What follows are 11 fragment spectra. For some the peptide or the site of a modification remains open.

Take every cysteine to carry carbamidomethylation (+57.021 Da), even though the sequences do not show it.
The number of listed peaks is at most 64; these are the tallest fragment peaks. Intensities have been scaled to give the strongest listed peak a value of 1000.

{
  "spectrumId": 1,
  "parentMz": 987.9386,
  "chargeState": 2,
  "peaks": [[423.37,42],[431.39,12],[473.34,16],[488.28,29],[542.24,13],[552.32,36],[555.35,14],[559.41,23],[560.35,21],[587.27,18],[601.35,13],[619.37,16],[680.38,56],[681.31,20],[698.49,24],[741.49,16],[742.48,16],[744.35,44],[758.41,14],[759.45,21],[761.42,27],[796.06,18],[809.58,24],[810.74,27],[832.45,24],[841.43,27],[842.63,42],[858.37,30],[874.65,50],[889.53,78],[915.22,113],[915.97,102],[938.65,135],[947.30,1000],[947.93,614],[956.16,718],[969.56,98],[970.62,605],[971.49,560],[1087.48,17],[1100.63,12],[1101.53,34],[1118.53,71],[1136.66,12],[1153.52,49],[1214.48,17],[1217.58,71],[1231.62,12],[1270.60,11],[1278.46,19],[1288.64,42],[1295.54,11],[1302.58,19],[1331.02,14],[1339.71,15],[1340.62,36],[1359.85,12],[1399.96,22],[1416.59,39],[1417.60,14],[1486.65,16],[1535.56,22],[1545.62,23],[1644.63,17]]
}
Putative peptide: QVM(+15.99)NM(+15.99)WSEQEKETFR
Estimated confidence: probable
Competing matches: nothing close
Elemental formula: C83H127N23O29S2 | Precursor error: +0.8 ppm | Neutral mass: 1973.863 Da
Interpreted peaks:
mz,ion
915.22,y_14-H2O++
680.38,y_5
874.65,y_13++
1153.52,y_9
423.37,y_3
552.32,y_4
809.58,y_6
1535.56,b_12-NH3
681.31,y_5 iso1
1295.54,b_10

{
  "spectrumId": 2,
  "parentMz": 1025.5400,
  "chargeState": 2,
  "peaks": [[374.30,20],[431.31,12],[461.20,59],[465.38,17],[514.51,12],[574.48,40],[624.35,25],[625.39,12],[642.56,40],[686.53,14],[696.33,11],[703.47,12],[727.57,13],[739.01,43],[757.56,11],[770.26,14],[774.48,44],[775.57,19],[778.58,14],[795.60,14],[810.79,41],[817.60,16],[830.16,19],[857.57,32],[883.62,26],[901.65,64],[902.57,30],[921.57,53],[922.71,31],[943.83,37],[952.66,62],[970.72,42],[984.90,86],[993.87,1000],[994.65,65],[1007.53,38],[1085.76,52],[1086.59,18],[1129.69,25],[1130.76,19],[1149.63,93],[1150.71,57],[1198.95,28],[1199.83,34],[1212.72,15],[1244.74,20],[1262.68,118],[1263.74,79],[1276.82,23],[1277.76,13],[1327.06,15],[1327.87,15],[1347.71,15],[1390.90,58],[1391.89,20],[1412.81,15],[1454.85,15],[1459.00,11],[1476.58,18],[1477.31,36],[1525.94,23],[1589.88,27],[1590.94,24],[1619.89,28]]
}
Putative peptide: TSLETQKLDLM(+15.99)AEISNLK
Estimated confidence: confident
Competing matches: nothing close
Elemental formula: C87H152N22O32S | Precursor error: -0.5 ppm | Neutral mass: 2049.065 Da
Interpreted peaks:
mz,ion
1262.68,y_11
1149.63,y_10
1263.74,y_11 iso1
901.65,b_8
461.20,y_4
1390.90,y_12
1150.71,y_10 iso1
921.57,y_8
774.48,y_7
810.79,y_14++
574.48,y_5
642.56,b_6-H2O
922.71,y_8 iso1
902.57,b_8 iso1
1619.89,y_14
1589.88,b_14
883.62,b_8-H2O
1129.69,b_10
1590.94,b_14 iso1
1276.82,b_11
1244.74,y_11-H2O
1391.89,y_12 iso1
775.57,y_7 iso1
1130.76,b_10 iso1
1277.76,b_11 iso1
703.47,y_6

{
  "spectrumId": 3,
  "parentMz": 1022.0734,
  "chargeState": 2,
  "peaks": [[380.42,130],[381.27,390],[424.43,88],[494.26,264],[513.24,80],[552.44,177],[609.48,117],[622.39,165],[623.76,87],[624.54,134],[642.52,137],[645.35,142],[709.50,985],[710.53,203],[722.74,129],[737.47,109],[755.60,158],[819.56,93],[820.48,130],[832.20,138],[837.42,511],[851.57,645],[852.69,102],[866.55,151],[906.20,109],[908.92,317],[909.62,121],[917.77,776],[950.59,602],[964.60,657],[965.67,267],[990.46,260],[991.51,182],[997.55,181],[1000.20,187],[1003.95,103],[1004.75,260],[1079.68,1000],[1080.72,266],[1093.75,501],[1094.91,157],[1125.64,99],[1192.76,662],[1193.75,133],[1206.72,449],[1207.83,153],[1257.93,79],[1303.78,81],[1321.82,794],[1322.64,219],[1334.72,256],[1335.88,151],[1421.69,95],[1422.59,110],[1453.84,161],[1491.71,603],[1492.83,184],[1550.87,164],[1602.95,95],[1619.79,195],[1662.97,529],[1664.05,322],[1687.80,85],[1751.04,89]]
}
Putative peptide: NIVLLKGLEVINDYHFR
Estimated confidence: probable
Competing matches: nothing close
Elemental formula: C95H151N25O25 | Precursor error: +0.5 ppm | Neutral mass: 2042.132 Da
Interpreted peaks:
mz,ion
1079.68,b_10
1192.76,y_9 or b_11
964.60,y_7
851.57,y_6 or b_8
908.92,y_15++
965.67,y_7 iso1
1080.72,b_10 iso1
622.39,y_4
737.47,y_5
1421.69,b_13

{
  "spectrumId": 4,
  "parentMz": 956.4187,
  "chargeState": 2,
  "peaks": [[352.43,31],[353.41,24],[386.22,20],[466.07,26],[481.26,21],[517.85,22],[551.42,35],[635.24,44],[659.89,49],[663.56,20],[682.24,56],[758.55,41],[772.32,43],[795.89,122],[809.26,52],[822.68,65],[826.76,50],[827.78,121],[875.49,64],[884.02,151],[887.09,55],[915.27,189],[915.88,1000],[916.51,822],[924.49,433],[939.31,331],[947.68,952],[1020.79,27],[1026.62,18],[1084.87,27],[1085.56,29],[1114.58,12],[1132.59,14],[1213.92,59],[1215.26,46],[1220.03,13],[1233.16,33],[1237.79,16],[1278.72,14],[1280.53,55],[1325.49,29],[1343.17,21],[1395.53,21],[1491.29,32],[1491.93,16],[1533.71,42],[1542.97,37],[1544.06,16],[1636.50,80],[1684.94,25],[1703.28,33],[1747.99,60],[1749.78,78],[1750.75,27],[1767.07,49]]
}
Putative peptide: QLQEAEQEM(+15.99)EEM(+15.99)KEK
Estimated confidence: probable
Competing matches: nothing close
Elemental formula: C76H126N20O33S2 | Precursor error: -0.5 ppm | Neutral mass: 1910.823 Da
Interpreted peaks:
mz,ion
947.68,prec-H2O++
827.78,b_7 or y_13-NH3++
1636.50,b_13
1747.99,b_14-H2O
682.24,b_6-NH3
551.42,y_4
352.43,b_3-H2O
1325.49,y_10-NH3
481.26,b_4-H2O
386.22,y_3-H2O

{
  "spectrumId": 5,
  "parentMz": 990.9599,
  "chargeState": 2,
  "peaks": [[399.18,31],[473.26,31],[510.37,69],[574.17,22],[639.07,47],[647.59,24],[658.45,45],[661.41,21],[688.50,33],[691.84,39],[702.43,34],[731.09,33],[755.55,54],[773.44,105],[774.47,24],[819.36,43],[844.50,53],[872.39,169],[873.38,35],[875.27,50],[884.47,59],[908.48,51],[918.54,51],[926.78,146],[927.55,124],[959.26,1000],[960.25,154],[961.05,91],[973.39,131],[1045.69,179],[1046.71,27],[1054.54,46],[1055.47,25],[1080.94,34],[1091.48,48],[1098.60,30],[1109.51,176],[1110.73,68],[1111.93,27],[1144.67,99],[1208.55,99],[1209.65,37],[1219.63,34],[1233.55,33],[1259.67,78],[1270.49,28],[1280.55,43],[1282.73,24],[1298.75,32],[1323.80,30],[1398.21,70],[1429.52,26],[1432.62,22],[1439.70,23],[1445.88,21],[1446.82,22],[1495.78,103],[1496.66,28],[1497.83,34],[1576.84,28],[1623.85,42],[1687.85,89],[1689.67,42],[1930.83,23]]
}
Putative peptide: KEVEGDDVPESIM(+15.99)LEM(+15.99)K
Estimated confidence: confident
Competing matches: nothing close
Elemental formula: C82H137N19O33S2 | Precursor error: -0.8 ppm | Neutral mass: 1979.905 Da
Interpreted peaks:
mz,ion
1109.51,y_9
872.39,b_8
926.78,y_16++
773.44,b_7
1495.78,y_13
1208.55,y_10
1687.85,b_15
1091.48,y_9-H2O
658.45,b_6
1280.55,b_12-H2O
1209.65,y_10 iso1
873.38,b_8 iso1
1298.75,b_12
1098.60,b_10
1323.80,y_11
1496.66,y_13 iso1
774.47,b_7 iso1

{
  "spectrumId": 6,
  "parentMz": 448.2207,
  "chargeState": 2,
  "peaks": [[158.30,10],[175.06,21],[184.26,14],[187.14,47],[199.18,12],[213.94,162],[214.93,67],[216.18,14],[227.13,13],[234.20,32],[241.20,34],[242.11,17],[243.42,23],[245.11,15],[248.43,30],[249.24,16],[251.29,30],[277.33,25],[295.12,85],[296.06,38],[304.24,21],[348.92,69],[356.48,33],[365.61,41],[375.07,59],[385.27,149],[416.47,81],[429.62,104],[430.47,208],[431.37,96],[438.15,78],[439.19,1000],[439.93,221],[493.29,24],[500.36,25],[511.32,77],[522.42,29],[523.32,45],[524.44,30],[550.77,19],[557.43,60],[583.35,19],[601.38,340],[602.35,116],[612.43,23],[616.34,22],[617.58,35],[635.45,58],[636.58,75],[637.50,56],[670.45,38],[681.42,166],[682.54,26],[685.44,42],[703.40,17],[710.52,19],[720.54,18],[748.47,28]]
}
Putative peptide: FM(+15.99)TDPIR
Estimated confidence: likely
Competing matches: nothing close
Neutral mass: 894.427 Da
Interpreted peaks:
mz,ion
439.19,prec-H2O++
601.38,y_5
385.27,y_3
602.35,y_5 iso1
295.12,b_2
511.32,b_4
748.47,y_6
500.36,y_4
493.29,b_4-H2O
175.06,y_1

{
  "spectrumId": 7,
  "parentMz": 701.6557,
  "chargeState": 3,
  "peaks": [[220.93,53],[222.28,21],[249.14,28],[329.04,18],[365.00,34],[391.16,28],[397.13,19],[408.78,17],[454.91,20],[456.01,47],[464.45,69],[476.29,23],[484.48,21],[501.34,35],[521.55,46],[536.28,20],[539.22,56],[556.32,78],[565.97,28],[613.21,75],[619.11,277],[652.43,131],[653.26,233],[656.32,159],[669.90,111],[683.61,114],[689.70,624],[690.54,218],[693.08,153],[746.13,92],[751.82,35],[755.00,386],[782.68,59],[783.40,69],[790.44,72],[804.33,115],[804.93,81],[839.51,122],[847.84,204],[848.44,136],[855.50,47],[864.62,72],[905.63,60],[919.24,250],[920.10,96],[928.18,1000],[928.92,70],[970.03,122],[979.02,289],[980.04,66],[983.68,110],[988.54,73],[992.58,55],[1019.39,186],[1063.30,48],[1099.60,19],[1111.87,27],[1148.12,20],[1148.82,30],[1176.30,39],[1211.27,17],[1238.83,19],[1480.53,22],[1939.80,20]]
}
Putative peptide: unassigned
Neutral mass: 2101.945 Da

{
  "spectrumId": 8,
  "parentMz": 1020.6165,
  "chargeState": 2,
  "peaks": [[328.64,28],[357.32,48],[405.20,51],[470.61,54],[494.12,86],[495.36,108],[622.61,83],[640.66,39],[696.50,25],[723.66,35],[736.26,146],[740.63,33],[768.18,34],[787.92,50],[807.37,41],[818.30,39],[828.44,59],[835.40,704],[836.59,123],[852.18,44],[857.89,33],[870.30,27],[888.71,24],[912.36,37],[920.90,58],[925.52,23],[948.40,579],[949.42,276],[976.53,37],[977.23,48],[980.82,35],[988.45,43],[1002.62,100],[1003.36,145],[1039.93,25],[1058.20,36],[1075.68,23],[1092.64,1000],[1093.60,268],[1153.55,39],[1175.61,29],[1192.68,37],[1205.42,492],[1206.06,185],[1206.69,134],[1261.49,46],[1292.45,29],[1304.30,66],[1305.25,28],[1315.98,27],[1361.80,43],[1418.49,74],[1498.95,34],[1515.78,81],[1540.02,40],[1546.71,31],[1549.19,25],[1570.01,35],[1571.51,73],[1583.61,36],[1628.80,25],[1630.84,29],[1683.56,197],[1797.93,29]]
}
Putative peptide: no confident match
Neutral mass: 2039.218 Da

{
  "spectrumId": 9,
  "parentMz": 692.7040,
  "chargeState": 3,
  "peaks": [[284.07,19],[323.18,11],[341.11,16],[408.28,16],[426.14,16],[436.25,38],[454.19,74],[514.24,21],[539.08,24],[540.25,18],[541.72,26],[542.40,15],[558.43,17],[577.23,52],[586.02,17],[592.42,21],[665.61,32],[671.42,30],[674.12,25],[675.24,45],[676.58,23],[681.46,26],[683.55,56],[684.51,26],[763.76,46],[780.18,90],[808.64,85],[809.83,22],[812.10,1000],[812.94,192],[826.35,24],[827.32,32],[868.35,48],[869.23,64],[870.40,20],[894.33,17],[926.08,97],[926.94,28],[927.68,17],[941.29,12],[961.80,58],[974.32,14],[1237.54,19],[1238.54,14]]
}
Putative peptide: GPADLPPM(+15.99)PVTKPLQM(+15.99)VPR
Estimated confidence: probable
Competing matches: nothing close
Elemental formula: C92H154N24O26S2 | Precursor error: -0.3 ppm | Neutral mass: 2075.090 Da
Interpreted peaks:
mz,ion
812.10,y_14++
926.08,y_16++
780.18,b_15++
454.19,b_5
961.80,y_17++
868.35,y_15++
763.76,y_13++
436.25,b_5-H2O
541.72,y_14+++

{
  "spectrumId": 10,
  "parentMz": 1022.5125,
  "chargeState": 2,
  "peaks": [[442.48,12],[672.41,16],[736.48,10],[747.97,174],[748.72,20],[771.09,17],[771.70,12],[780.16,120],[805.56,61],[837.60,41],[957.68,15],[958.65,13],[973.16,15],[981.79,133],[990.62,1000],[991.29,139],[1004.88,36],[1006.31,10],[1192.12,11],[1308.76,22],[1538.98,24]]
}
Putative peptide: LAADDFRVKYETELAM(+15.99)R
Estimated confidence: probable
Competing matches: nothing close
Elemental formula: C89H142N24O29S | Precursor error: +0.5 ppm | Neutral mass: 2043.010 Da
Interpreted peaks:
mz,ion
780.16,y_12++
837.60,y_13++
1538.98,b_13
1308.76,b_11
736.48,y_6

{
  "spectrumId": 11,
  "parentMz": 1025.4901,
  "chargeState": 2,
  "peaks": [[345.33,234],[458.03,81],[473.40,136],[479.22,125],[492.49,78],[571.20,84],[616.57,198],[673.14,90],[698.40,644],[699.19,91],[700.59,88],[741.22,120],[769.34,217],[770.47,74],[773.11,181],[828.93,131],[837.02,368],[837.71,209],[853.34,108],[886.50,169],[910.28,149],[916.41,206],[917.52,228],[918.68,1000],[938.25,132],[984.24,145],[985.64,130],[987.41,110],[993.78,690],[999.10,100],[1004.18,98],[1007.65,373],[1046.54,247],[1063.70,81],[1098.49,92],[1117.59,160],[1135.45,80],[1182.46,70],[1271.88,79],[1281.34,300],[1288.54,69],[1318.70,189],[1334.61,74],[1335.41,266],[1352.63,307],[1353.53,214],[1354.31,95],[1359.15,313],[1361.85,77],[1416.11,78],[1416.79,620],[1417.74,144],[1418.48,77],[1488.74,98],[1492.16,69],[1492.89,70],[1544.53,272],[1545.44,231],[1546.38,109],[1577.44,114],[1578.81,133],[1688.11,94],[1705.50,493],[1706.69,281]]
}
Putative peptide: TIYQGAGPM(+15.99)QAM(+15.99)APQGAPTK
Estimated confidence: confident
Competing matches: nothing close
Elemental formula: C87H140N24O29S2 | Precursor error: -0.1 ppm | Neutral mass: 2048.966 Da
Interpreted peaks:
mz,ion
918.68,y_18++
698.40,y_7
1416.79,y_14
1705.50,b_17
837.02,y_17++
1352.63,b_13
1281.34,b_12
1706.69,b_17 iso1
1544.53,y_16
1335.41,b_13-NH3
1046.54,b_10-NH3
345.33,y_3
1545.44,y_16 iso1
917.52,b_9-H2O
769.34,y_8
1353.53,b_13 iso1
916.41,y_9
773.11,y_16++
1417.74,y_14 iso1
473.40,y_5
1577.44,b_15
987.41,y_10
1098.49,y_11-NH3
673.14,b_7-H2O
1334.61,b_13-H2O

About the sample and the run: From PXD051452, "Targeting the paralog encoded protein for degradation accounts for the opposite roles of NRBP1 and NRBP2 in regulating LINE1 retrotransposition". The sample analysed here came from Homo sapiens. The proteins were cleaved with trypsin. Fragment masses are of low resolution, good to about 0.5 m/z.